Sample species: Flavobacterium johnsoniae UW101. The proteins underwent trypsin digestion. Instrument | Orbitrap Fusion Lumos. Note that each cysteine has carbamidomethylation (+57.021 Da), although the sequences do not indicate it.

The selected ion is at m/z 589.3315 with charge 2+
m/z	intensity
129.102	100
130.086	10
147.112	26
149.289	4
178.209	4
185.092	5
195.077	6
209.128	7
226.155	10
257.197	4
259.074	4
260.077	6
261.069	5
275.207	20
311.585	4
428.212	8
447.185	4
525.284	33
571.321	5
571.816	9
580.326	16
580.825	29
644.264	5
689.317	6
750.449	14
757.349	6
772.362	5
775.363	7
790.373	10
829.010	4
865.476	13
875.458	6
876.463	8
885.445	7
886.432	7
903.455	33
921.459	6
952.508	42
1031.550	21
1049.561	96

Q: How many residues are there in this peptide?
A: Number of residues: 10.

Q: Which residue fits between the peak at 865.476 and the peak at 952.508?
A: A difference of 87.032 is observed; it matches serine (S), residue mass 87.032.

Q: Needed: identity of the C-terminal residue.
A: That is lysine (K).

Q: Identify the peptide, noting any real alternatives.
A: KPSDFNTLKK [confident, 99%]

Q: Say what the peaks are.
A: 129.102 = y(1)-H2O, 130.086 = y(1)-NH3, 147.112 = y(1), 185.092 = PS internal, 209.128 = b(2)-NH3, 226.155 = b(2), 257.197 = y(2)-H2O, 275.207 = y(2), 428.212 = b(4), 447.185 = PSDF internal, 525.284 = y(9)++, 580.326 = prec-H2O++, 750.449 = y(6), 772.362 = b(7)-H2O, 790.373 = b(7), 865.476 = y(7), 875.458 = a(8), 885.445 = b(8)-H2O, 886.432 = b(8)-NH3, 903.455 = b(8), 952.508 = y(8), 1031.550 = b(9), 1049.561 = y(9)

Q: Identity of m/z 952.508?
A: The peak at m/z 952.508 is the ion y(8), which here means the last 8 residues (SDFNTLKK), charge 1+.

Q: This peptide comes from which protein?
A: Response regulator receiver protein (Fjoh_2317, A5FHH6), residues 113 to 122.